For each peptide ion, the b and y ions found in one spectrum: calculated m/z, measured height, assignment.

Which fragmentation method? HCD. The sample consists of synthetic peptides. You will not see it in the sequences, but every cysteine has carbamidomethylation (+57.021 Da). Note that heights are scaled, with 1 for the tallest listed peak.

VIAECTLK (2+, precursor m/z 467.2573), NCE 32
147.113: 0.032 "y1";
213.160: 0.169 "b2";
260.197: 0.055 "y2";
284.197: 0.010 "b3";
361.181: 0.002 "y6^2";
361.245: 0.071 "y3";
413.239: 0.006 "b4";
417.723: 0.010 "y7^2";
521.275: 0.140 "y4";
650.318: 0.106 "y5";
721.355: 1.000 "y6";
834.439: 0.145 "y7"

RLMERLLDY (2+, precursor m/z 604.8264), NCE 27
182.081: 0.026 "y1";
297.108: 0.042 "y2";
343.692: 0.034 "b5^2";
400.234: 0.017 "b6^2";
401.233: 0.006 "b3";
456.776: 0.052 "b7^2";
514.289: 1.000 "b8^2";
530.276: 0.033 "b4";
679.377: 0.035 "y5";
1052.544: 0.034 "y8"

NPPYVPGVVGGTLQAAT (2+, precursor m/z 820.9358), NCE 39
120.066: 0.367 "y1";
191.103: 0.221 "y2";
212.103: 0.590 "b2";
309.156: 0.447 "b3";
390.198: 0.064 "y4";
472.219: 0.509 "b4";
571.287: 1.000 "b5";
725.362: 0.265 "b7";
824.430: 0.896 "b8";
923.499: 0.396 "b9";
980.520: 0.094 "b10";
1037.542: 0.146 "b11";
1138.589: 0.127 "b12"

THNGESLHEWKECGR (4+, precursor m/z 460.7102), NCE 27
175.119: 0.028 "y1";
232.140: 0.089 "y2";
239.114: 0.896 "b2";
325.158: 0.039 "y5^2";
353.157: 0.075 "b3";
367.835: 0.656 "y8^3";
392.171: 0.315 "y3";
405.529: 0.067 "y9^3";
410.178: 0.033 "b4";
418.198: 0.338 "y6^2";
434.540: 0.286 "y10^3";
438.702: 0.208 "b8^2";
477.554: 0.033 "y11^3";
482.719: 0.356 "y7^2";
483.557: 0.078 "b12^3";
496.561: 0.256 "y12^3";
503.223: 0.239 "b9^2";
521.214: 0.500 "y4";
534.576: 0.727 "y13^3";
539.221: 0.181 "b5";
551.248: 1.000 "y8^2";
580.262: 0.237 "y14^3";
596.263: 0.032 "b10^2";
607.790: 0.152 "y9^2";
626.253: 0.220 "b6";
649.309: 0.134 "y5";
651.306: 0.523 "y10^2";
715.828: 0.158 "y11^2";
739.337: 0.116 "b7";
744.338: 0.329 "y12^2";
835.388: 0.105 "y6";
964.431: 0.083 "y7"

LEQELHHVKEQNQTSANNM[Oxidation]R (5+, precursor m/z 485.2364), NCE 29
175.119: 0.243 "y1";
243.134: 1.000 "b2";
275.624: 0.111 "y4^2";
322.154: 0.399 "y2";
371.193: 0.175 "b3";
372.205: 0.555 "b9^3";
436.197: 0.809 "y3";
457.905: 0.149 "b11^3";
469.211: 0.424 "y8^2";
495.920: 0.180 "b12^3";
500.235: 0.073 "b4";
538.606: 0.118 "b13^3";
550.240: 0.958 "y4";
557.804: 0.082 "b9^2";
601.299: 0.114 "b15^3";
621.277: 0.350 "y5";
686.354: 0.189 "b11^2";
708.309: 0.129 "y6";
743.376: 0.162 "b12^2";
750.378: 0.175 "b6";
807.405: 0.139 "b13^2";
809.357: 0.105 "y7";
986.505: 0.156 "b8"

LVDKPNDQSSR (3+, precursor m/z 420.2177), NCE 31
175.119: 0.157 "y1";
213.160: 0.088 "b2";
349.183: 0.066 "y3";
402.186: 0.324 "y7^2";
466.233: 0.246 "y8^2";
477.242: 0.164 "y4";
523.747: 0.463 "y9^2";
573.281: 0.261 "y10^2";
592.269: 0.093 "y5";
706.311: 0.127 "y6";
803.364: 1.000 "y7"

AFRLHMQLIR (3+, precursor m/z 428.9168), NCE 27
175.119: 0.279 "y1";
219.113: 0.012 "b2";
288.203: 0.156 "y2";
313.182: 0.719 "b5^2";
330.697: 0.216 "y5^2";
375.214: 0.104 "b3";
378.702: 0.215 "b6^2";
399.226: 0.079 "y6^2";
401.287: 0.580 "y3";
442.732: 0.430 "b7^2";
455.768: 0.059 "y7^2";
488.298: 0.076 "b4";
499.274: 0.155 "b8^2";
529.346: 1.000 "y4";
533.819: 0.234 "y8^2";
607.353: 0.344 "y9^2";
625.357: 0.989 "b5";
660.386: 0.674 "y5";
756.397: 0.112 "b6"

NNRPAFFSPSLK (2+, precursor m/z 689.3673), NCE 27
147.113: 0.610 "y1";
229.093: 0.047 "b2";
260.197: 0.351 "y2";
347.229: 0.063 "y3";
385.194: 0.463 "b3";
424.214: 0.041 "b7^2";
444.282: 0.893 "y4";
467.730: 0.163 "b8^2";
497.274: 0.024 "y9^2";
516.257: 0.089 "b9^2";
531.314: 0.374 "y5";
553.284: 0.113 "b5";
559.773: 0.184 "b10^2";
575.324: 0.089 "y10^2";
616.315: 0.064 "b11^2";
632.346: 0.070 "y11^2";
678.382: 0.159 "y6";
700.353: 0.227 "b6";
825.451: 0.074 "y7";
847.421: 0.399 "b7";
896.488: 0.015 "y8";
934.453: 1.000 "b8";
993.540: 0.406 "y9";
1118.538: 0.410 "b10";
1231.622: 0.545 "b11"

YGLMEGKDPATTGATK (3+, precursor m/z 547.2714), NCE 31
147.113: 0.277 "y1";
221.092: 0.560 "b2";
248.160: 0.132 "y2";
334.176: 0.338 "b3";
373.706: 0.200 "y8^2";
376.219: 0.162 "y4";
431.219: 0.051 "y9^2";
447.705: 0.081 "b8^2";
465.217: 0.040 "b4";
477.267: 0.241 "y5";
496.231: 0.055 "b9^2";
523.777: 0.331 "y11^2";
531.750: 0.056 "b10^2";
578.314: 0.489 "y6";
582.274: 0.058 "b11^2";
588.299: 0.464 "y12^2";
594.259: 0.080 "b5";
649.352: 0.135 "y7";
653.819: 0.905 "y13^2";
710.361: 0.358 "y14^2";
738.872: 1.000 "y15^2";
746.404: 0.630 "y8";
861.431: 0.250 "y9";
894.403: 0.163 "b8";
1046.548: 0.098 "y11";
1175.590: 0.037 "y12"

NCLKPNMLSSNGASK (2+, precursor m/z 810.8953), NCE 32
147.113: 0.079 "y1";
234.145: 0.112 "y2";
275.081: 0.645 "b2";
305.182: 0.020 "y3";
362.203: 0.068 "y4";
388.165: 0.366 "b3";
476.246: 0.055 "y5";
553.269: 0.038 "y11^2";
563.278: 0.088 "y6";
617.316: 0.123 "y12^2";
630.297: 0.019 "b11^2";
650.310: 0.151 "y7";
658.808: 0.044 "b12^2";
673.858: 0.031 "y13^2";
753.874: 0.048 "y14^2";
763.394: 0.086 "y8";
858.396: 0.017 "b7";
894.435: 0.060 "y9";
971.480: 0.020 "b8";
1008.478: 0.071 "y10";
1105.531: 1.000 "y11";
1233.626: 0.161 "y12";
1259.587: 0.030 "b11";
1346.710: 0.055 "y13";
1387.646: 0.023 "b13"

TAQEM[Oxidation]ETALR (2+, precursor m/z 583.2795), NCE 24
173.092: 0.409 "b2";
175.119: 0.175 "y1";
301.151: 0.139 "b3";
359.240: 0.245 "y3";
497.237: 1.000 "y8^2";
532.756: 0.292 "y9^2";
736.366: 0.204 "y6";
865.408: 0.416 "y7";
993.467: 0.302 "y8"